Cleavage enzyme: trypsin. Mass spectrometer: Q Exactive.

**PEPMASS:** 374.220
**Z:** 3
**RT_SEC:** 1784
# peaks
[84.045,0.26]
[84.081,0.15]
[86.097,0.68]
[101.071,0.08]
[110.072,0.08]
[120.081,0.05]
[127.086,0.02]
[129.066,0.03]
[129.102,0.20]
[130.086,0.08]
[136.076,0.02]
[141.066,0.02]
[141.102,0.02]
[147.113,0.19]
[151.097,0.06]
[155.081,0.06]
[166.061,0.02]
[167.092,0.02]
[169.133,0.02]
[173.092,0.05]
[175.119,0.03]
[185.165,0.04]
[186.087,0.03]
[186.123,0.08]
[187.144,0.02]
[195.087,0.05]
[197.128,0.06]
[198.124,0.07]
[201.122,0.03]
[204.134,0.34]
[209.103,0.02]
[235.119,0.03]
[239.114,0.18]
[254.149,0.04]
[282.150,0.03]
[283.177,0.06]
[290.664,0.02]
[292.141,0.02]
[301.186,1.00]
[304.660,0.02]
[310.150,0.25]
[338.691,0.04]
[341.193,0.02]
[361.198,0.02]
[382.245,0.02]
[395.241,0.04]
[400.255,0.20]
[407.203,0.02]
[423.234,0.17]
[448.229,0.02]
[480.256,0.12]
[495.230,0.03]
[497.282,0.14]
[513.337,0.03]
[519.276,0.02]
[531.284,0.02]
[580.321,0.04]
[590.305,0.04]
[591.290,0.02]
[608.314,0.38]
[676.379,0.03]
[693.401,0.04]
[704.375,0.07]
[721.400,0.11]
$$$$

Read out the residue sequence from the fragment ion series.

The precursor appears at m/z 374.220 with charge 3+; its neutral mass is 1119.638 Da.

y-ion ladder, read starting at the C-terminus, from H2O plus a proton (19.018):
y1 147.113: +128.095 = K
y2 204.134: +57.021 = G
y3 301.186: +97.052 = P
y4 400.255: +99.069 = V
y5 513.337: +113.082 = L/I
Last y -> MH+ (whole peptide): 607.31 = a gap, left open

b series (read from the N-terminus; start 1.007, a proton):
b2 239.114: +238.107 = tentatively H + T, order unknown
b3 310.150: +71.036 = A
b4 423.234: +113.084 = L/I
b5 480.256: +57.022 = G
b6 608.314: +128.058 = Q
b7 721.400: +113.086 = L/I

Reading, N- to C-terminus: <gap 238.107>ALGQLVPGK (unresolved stretches are given as masses). Leu and Ile weigh the same, so both are written L.

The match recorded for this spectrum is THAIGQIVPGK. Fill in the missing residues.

TH accounts for the 238.107 gap (calc. 238.107).
Calculated mass 1119.640 Da; observed 1119.638 Da.

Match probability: 99%
What each peak is: 84.045 imm(Q-NH3); 84.081 imm(K-NH3); 86.097 imm(L/I); 101.071 imm(Q); 110.072 imm(H); 127.086 internal PG-CO; 129.102 y1-H2O; 130.086 y1-NH3; 147.113 y1; 151.097 y3^2; 155.081 internal PG; 169.133 internal VP-CO; 186.087 internal GQ; 186.123 y2-H2O; 197.128 internal VP; 204.134 y2; 209.103 internal HA; 239.114 b2; 254.149 internal VPG; 283.177 y3-H2O; 292.141 b3-H2O; 301.186 y3; 304.660 b6^2; 310.150 b3; 361.198 b7^2; 382.245 y4-H2O; 395.241 a4; 400.255 y4; 423.234 b4; 480.256 b5; 513.337 y5; 580.321 a6; 590.305 b6-H2O; 591.290 b6-NH3; 608.314 b6; 693.401 a7; 704.375 b7-NH3; 721.400 b7